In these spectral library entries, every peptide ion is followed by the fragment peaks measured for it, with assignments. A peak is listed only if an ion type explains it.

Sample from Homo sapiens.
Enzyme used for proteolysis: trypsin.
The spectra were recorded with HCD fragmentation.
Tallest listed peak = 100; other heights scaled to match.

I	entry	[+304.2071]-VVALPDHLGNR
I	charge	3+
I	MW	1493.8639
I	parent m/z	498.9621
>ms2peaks
158.092(8) = y1-NH3
175.119(27) = y1
185.092(7) = int(PD-CO)
213.087(8) = int(PD)
223.155(8) = int(HL-CO)
225.098(4) = int(DH-CO)
251.150(12) = int(HL)
253.093(11) = int(DH)
272.135(5) = y2-NH3
298.666(25) = y5++
305.213(12) = tag ion
346.183(28) = y3
350.145(17) = int(PDH)
356.180(7) = y6++
376.287(20) = a1
395.701(7) = y7-H2O++
404.282(60) = b1
404.706(19) = y7++
459.266(38) = y4
461.248(4) = y8++
463.228(3) = int(LPDH)
475.355(4) = a2
503.350(77) = b2
518.808(3) = b7++
546.392(7) = a3
574.387(100) = b3
579.298(6) = y5-NH3
596.324(62) = y5
659.477(3) = a4
687.470(25) = b4
711.350(26) = y6
790.395(4) = y7-H2O
791.380(5) = y7-NH3
808.403(64) = y7
899.549(10) = b6
992.525(6) = y9
1091.590(6) = y10
Est. probability: 0.99

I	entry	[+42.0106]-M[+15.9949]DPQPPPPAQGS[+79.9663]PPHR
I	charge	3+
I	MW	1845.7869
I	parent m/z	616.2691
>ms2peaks
158.092(12) = y1-NH3
167.117(12) = int(PP-CO)
175.119(68) = y1
185.092(21) = int(DP-CO)
190.053(68) = b1
195.113(20) = int(PP)
198.123(16) = int(PQ-CO)
213.087(25) = int(DP)
226.118(57) = int(PQ)
241.081(17) = b2-CH4SO
305.079(14) = b2
341.145(18) = int(DPQ)
409.229(13) = y3
420.223(14) = int(PQPP)
506.281(100) = y4
513.266(33) = y10-H3PO4++
561.792(23) = y11-H3PO4++
562.254(35) = y10++
610.319(25) = y12-H3PO4++
610.781(25) = y11++
632.325(27) = y6-H3PO4
659.307(28) = y12++
760.382(15) = y7-H3PO4
831.418(13) = y8-H3PO4
928.472(33) = y9-H3PO4
1025.524(36) = y10-H3PO4
1026.449(14) = y9
1122.572(11) = y11-H3PO4
1123.498(10) = y10
1219.629(10) = y12-H3PO4
Est. probability: 0.99

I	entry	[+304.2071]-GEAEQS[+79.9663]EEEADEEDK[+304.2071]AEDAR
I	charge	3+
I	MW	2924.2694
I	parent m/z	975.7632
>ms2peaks
158.092(3) = y1-NH3
175.119(12) = y1
229.129(4) = y2-NH3
246.156(58) = y2
305.213(4) = tag ion
361.183(5) = y3
362.235(3) = b1
463.282(2) = a2
490.224(3) = y4
491.277(9) = b2
497.285(9) = y6++
534.320(2) = a3
554.798(2) = y7++
561.261(4) = y5
562.315(7) = b3
619.320(3) = y8++
663.362(2) = a4
683.840(9) = y9++
691.356(12) = b4
741.354(2) = y10++
748.415(3) = int(EDK[+304.2071]A)
776.872(3) = y11++
819.414(5) = b5
841.393(3) = y12++
888.436(5) = b6-H3PO4
905.913(3) = y13++
943.102(100) = prec-H3PO4+++
969.758(2) = prec-H2O+++
993.563(6) = y6
1017.478(3) = b7-H3PO4
1068.973(2) = y16-H3PO4++
1108.591(3) = y7
1146.518(3) = b8-H3PO4
1169.015(2) = y18-H3PO4++
1237.629(2) = y8
1275.566(2) = b9-H3PO4
1291.576(12) = b18-H3PO4++
1340.563(2) = b18++
1366.674(4) = y9
1461.624(6) = b11-H3PO4
1481.702(3) = y10
1552.739(3) = y11
1681.782(2) = y12
1834.736(3) = b14-H3PO4
Est. probability: 0.99